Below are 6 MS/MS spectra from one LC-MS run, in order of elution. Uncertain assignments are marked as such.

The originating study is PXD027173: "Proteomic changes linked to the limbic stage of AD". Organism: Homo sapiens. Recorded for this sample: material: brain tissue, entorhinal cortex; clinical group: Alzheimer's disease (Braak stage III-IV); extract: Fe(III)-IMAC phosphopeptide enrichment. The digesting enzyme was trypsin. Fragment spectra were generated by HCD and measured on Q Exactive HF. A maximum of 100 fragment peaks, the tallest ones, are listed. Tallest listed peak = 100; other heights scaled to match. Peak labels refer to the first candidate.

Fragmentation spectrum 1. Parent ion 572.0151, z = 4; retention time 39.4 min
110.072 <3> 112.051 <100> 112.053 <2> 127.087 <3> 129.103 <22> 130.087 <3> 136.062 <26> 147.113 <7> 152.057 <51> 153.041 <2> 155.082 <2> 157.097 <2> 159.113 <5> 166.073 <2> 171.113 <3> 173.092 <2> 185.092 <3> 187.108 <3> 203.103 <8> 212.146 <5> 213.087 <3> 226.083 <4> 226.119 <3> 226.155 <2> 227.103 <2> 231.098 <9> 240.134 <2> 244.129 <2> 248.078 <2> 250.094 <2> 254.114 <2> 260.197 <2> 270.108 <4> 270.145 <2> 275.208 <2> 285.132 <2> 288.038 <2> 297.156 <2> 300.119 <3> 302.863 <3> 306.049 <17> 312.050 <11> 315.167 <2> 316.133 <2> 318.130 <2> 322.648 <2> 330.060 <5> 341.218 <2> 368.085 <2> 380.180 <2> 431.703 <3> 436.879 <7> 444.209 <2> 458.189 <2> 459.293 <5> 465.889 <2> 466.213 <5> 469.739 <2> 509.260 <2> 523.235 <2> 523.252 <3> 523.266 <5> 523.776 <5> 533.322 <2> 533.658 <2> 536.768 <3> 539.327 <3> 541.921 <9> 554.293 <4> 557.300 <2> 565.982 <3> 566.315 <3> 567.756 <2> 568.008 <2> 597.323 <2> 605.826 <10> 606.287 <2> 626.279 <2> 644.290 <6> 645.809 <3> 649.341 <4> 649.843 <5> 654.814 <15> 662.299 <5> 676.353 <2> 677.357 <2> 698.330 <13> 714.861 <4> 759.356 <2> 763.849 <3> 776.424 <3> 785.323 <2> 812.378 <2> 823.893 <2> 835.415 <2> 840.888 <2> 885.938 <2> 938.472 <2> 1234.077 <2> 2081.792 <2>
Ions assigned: 129.10 [y1-H2O]; 130.09 [y1-NH3]; 147.11 [y1]; 203.10 [a2]; 213.09 [b2-H2O]; 231.10 [b2]; 275.21 [y2]; 300.12 [b3-H2O]; 316.13 [internal PMS]; 318.13 [b3]; 436.88 [y12^3]; 459.29 [y4]; 465.89 [y13^3]; 469.74 [y8^2]; 541.92 [y15^3]; 557.30 [y11-H3PO4^2]; 567.76 [precursor-NH3^4]; 568.01 [precursor-NH3^4 isotope]; 605.83 [y12-H3PO4^2]; 606.29 [y11^2]; 644.29 [b7-H2O]; 645.81 [y12-H2O^2]; 649.34 [y13-H3PO4^2]; 649.84 [y13-H3PO4^2 isotope]; 654.81 [y12^2]; 662.30 [b7]; 698.33 [y13^2]; 714.86 [y14-H3PO4^2]; 759.36 [b8]; 763.85 [y14^2]; 812.38 [y15^2]; 835.42 [y17-H3PO4^2]; 840.89 [y16^2]; 885.94 [y18-H3PO4^2]; 938.47 [y8]
Peptide call: TESVTSGPMSPEGSPSKS[+79.9663]PSKK [0.75]; TESVTSGPMSPEGSPS[+79.9663]KSPSKK [0.25]
The peaks do not settle the modification site.

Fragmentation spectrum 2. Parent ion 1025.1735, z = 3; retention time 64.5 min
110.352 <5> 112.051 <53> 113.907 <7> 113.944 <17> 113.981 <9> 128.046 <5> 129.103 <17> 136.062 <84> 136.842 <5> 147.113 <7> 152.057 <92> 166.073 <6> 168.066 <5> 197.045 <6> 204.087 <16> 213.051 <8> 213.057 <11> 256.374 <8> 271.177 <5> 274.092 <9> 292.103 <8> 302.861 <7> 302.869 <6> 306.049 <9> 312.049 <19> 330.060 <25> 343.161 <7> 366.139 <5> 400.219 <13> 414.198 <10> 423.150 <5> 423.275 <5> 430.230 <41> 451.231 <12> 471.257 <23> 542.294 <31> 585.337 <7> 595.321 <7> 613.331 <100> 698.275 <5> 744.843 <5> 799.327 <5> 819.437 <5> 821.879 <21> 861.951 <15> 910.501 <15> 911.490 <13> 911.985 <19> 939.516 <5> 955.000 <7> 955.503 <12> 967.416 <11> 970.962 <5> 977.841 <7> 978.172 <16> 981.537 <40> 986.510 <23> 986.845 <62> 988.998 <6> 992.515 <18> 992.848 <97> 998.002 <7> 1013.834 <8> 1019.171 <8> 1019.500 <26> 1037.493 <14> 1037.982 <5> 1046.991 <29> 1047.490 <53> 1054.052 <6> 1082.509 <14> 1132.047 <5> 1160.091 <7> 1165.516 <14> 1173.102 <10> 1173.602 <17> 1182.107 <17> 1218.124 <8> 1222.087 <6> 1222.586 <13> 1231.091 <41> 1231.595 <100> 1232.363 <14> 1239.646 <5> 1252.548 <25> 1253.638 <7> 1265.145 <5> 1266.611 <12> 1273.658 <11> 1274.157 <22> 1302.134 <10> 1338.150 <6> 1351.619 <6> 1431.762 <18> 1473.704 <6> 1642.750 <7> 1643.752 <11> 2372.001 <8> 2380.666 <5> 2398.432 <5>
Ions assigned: 129.10 [y1-H2O]; 147.11 [y1]; 343.16 [internal AEAA]; 400.22 [b4]; 430.23 [y4]; 451.23 [internal PGPAQ]; 471.26 [b5]; 542.29 [b6]; 585.34 [a7]; 595.32 [b7-H2O]; 613.33 [b7]; 698.28 [y6]; 744.84 [y14^2]; 799.33 [y7]; 821.88 [y16^2]; 861.95 [b19^2]; 910.50 [b10]; 911.49 [b20^2]; 911.99 [b20^2 isotope]; 955.00 [b21^2]; 955.50 [b21^2 isotope]; 967.42 [y9]; 981.54 [b11]; 992.52 [precursor-H3PO4^3]; 998.00 [y21-H3PO4^2]; 1019.17 [precursor-H2O^3]; 1019.50 [precursor-NH3^3]; 1037.98 [y21-H2O^2]; 1046.99 [y21^2]; 1047.49 [y21^2 isotope]; 1054.05 [b23^2]; 1082.51 [y22^2]; 1132.05 [y23^2]; 1165.52 [y11]; 1182.11 [y25-H3PO4^2]; 1222.09 [y25-H2O^2]; 1222.59 [y25-NH3^2]; 1231.09 [y25^2]; 1231.60 [y25^2 isotope]; 1252.55 [y12]; 1253.64 [y13-H3PO4]; 1266.61 [y26^2]; 1273.66 [b28-H3PO4^2]; 1274.16 [b28-H3PO4^2 isotope]; 1302.13 [y27^2]; 1351.62 [y13]; 1431.76 [b16]; 1642.75 [y16]; 1643.75 [y16 isotope]
Peptide call: KAEAAAAPTVAPGPAQPGHVSPTPATTS[+79.9663]PGEK [0.85]; KAEAAAAPTVAPGPAQPGHVSPTPATT[+79.9663]SPGEK [0.10]
The peaks do not settle the modification site.
Elemental formula: C130H210N37O47P

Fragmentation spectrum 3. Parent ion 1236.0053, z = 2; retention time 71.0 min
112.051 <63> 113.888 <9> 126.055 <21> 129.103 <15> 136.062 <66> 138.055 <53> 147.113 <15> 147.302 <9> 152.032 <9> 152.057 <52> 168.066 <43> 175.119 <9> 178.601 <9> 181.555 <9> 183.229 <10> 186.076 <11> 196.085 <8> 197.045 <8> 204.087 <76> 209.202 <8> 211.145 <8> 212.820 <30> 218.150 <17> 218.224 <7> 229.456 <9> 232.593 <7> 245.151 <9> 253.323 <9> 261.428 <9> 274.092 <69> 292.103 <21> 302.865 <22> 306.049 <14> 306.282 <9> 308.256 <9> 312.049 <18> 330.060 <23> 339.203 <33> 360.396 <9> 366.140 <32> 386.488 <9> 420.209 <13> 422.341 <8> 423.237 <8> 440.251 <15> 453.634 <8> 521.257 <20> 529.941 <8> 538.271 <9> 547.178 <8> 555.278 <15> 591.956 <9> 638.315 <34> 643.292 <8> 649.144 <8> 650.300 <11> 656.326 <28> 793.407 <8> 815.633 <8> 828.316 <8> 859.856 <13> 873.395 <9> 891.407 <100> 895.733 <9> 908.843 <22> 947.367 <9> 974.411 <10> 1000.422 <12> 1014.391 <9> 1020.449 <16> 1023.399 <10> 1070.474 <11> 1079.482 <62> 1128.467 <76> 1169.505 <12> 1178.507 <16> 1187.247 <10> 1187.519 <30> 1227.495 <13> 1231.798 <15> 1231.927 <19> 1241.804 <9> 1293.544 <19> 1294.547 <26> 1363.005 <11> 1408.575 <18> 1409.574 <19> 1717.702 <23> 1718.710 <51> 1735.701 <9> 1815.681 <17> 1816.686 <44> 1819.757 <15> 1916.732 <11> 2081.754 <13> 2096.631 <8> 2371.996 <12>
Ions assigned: 129.10 [y1-H2O]; 147.11 [y1]; 218.15 [y2]; 339.20 [internal PLQ]; 420.21 [y4]; 440.25 [internal PLQT]; 521.26 [y5]; 555.28 [b5]; 638.32 [b6-H2O]; 650.30 [y6]; 656.33 [b6]; 873.40 [y9-H2O]; 891.41 [y9]; 1014.39 [y19-NH3^2]; 1020.45 [y10]; 1227.50 [precursor-NH3^2]; 1293.54 [y13]; 1294.55 [y13 isotope]; 1408.58 [y14]; 1409.57 [y14 isotope]; 1717.70 [y17-H3PO4]; 1815.68 [y17]; 1916.73 [y18]
Peptide call: ESPLQTPT[+79.9663]EDGSEEPGSETSDAK [0.95]
Elemental formula: C96H152N25O49P
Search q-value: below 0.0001

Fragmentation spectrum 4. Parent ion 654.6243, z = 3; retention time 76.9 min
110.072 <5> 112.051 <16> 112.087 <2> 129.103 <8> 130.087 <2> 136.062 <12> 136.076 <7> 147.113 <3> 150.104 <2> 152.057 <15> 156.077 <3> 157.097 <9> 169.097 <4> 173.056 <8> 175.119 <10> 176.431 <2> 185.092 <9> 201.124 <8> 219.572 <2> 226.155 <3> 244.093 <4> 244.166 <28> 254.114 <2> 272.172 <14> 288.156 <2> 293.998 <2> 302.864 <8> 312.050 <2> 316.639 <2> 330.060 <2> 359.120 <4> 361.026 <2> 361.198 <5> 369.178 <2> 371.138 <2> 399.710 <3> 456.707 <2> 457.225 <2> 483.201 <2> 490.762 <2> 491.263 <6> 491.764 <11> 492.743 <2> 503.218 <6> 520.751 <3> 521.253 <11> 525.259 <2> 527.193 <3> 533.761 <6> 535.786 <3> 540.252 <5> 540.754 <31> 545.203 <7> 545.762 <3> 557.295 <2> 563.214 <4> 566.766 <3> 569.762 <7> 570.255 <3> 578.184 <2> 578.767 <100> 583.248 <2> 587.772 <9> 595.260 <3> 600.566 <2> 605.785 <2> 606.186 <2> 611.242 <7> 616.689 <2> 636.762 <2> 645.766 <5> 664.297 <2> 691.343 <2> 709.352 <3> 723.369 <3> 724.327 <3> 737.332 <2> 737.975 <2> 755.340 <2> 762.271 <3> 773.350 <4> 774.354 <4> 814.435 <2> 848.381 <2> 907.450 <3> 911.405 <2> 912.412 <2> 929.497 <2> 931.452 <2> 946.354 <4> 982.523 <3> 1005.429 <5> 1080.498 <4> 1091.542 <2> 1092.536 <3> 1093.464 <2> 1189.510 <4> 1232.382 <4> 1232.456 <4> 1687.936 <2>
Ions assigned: 129.10 [y1-H2O]; 130.09 [y1-NH3]; 147.11 [y1]; 226.16 [y2-H2O]; 244.17 [y2]; 371.14 [b4-H2O]; 503.22 [y9^2]; 545.20 [b6-H2O]; 557.30 [y5]; 563.21 [b6]; 595.26 [y11^2]; 709.35 [b8-CH4SO]; 723.37 [y7-H3PO4]; 755.34 [b8-H2O]; 773.35 [b8]; 907.45 [y9-H3PO4]; 1005.43 [y9]; 1091.54 [y11-H3PO4]; 1092.54 [y11-H3PO4 isotope]; 1189.51 [y11]
Peptide call: M[+15.9949]GPSSSPIPSPSPS[+79.9663]PTDPK [0.55]; M[+15.9949]GPSSSPIPSPS[+79.9663]PSPTDPK [0.35]
The peaks do not settle the modification site.

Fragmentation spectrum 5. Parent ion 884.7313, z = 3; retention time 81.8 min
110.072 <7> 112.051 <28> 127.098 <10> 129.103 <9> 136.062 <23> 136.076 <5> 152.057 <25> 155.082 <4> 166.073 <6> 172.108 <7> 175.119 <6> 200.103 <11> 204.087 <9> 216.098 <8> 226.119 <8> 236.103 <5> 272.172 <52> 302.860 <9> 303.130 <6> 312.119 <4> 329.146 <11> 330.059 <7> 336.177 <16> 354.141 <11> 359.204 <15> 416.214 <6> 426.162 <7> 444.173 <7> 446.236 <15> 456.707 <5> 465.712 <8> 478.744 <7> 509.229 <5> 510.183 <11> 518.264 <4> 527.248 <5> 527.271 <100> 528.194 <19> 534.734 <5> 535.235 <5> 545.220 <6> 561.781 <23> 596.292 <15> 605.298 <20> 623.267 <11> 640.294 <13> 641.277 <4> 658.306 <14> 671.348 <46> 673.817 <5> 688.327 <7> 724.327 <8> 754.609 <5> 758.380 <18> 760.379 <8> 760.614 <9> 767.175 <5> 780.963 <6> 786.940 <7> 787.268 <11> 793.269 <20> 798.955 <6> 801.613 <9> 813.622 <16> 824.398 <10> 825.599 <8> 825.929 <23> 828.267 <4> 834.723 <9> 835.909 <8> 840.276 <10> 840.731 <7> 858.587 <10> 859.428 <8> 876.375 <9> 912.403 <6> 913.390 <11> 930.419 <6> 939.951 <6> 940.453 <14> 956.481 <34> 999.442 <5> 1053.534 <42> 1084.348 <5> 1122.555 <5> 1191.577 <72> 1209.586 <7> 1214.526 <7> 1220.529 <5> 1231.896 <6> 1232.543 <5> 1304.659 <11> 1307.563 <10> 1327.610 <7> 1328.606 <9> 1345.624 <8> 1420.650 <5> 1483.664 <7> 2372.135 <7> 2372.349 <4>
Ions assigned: 172.11 [a2]; 175.12 [y1]; 200.10 [b2]; 216.10 [internal SQ]; 226.12 [internal PQ]; 272.17 [y2]; 303.13 [internal SSQ]; 312.12 [b3-NH3]; 329.15 [b3]; 336.18 [y6^2]; 359.20 [y3]; 416.21 [internal TISN]; 426.16 [b4-H2O]; 444.17 [b4]; 446.24 [y4]; 478.74 [y9^2]; 518.26 [y10-H2O^2]; 527.27 [y10^2]; 528.19 [b5-NH3]; 545.22 [b5]; 561.78 [y11-H3PO4^2]; 605.30 [y12-H3PO4^2]; 640.29 [b6-H2O]; 641.28 [b6-NH3]; 658.31 [b6]; 671.35 [y6]; 758.38 [y7]; 859.43 [y8]; 912.40 [b9-H2O]; 913.39 [b9-NH3]; 930.42 [b9]; 956.48 [y9]; 999.44 [b10-H2O]; 1053.53 [y10]; 1122.56 [y11-H3PO4]; 1209.59 [y12-H3PO4]; 1214.53 [b12-H2O]; 1220.53 [y11]; 1232.54 [b12]; 1307.56 [y12]; 1327.61 [b13-H2O]; 1328.61 [b13-NH3]; 1345.62 [b13]; 1420.65 [y13]
Peptide call: QAEDTISNASSQLSS[+79.9663]PPTSPQSSPR [0.99]
Elemental formula: C104H171N32O47P
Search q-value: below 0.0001

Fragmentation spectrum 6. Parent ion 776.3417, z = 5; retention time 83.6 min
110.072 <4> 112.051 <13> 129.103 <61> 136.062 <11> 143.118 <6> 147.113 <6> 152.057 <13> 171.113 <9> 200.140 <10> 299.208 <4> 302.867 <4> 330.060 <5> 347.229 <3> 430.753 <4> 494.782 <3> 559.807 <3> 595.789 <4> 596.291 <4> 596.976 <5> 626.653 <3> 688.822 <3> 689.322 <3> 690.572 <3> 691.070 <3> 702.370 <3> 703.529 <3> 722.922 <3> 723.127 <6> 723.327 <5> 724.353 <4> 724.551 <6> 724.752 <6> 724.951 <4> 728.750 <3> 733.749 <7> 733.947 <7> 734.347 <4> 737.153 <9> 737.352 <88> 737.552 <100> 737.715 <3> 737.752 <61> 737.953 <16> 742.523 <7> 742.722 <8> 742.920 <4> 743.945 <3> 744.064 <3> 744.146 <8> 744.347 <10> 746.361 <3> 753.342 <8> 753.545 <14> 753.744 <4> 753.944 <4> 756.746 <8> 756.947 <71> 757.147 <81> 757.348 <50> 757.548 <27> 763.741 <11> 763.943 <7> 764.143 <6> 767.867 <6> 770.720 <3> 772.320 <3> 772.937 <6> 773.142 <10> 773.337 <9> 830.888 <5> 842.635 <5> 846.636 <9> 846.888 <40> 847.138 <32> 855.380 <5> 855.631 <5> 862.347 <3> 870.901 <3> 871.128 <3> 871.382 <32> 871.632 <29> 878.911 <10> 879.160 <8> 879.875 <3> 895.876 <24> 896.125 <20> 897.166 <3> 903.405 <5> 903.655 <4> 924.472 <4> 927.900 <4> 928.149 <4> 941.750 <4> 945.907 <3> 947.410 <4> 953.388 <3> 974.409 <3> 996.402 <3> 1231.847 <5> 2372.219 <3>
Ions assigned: 110.07 [H immonium]; 129.10 [y1-H2O]; 143.12 [a2]; 147.11 [y1]; 171.11 [b2]; 299.21 [b3]; 347.23 [y3]; 430.75 [b8^2]; 494.78 [b9^2]; 595.79 [y10^2]; 596.29 [y10^2 isotope]; 596.98 [b16^3]; 688.82 [y12^2]; 689.32 [y12^2 isotope]; 723.33 [y13-H3PO4^2]; 724.35 [y6]; 756.75 [precursor-H3PO4^5]; 772.32 [y13^2]; 772.94 [precursor-NH3^5]; 773.14 [precursor-NH3^5 isotope]; 773.34 [precursor-NH3^5 2nd isotope]; 924.47 [y8]; 996.40 [y17-H3PO4^2]
Peptide call: VAKPDLVHQEAVDKEESYES[+79.9663]S[+79.9663]GEHESLTM[+15.9949]ESLK [0.35]; VAKPDLVHQEAVDKEES[+79.9663]YESS[+79.9663]GEHESLTM[+15.9949]ESLK [0.30]; VAKPDLVHQEAVDKEESY[+79.9663]ESS[+79.9663]GEHESLTM[+15.9949]ESLK [0.20]; other [0.15]
The peaks do not settle the modification site.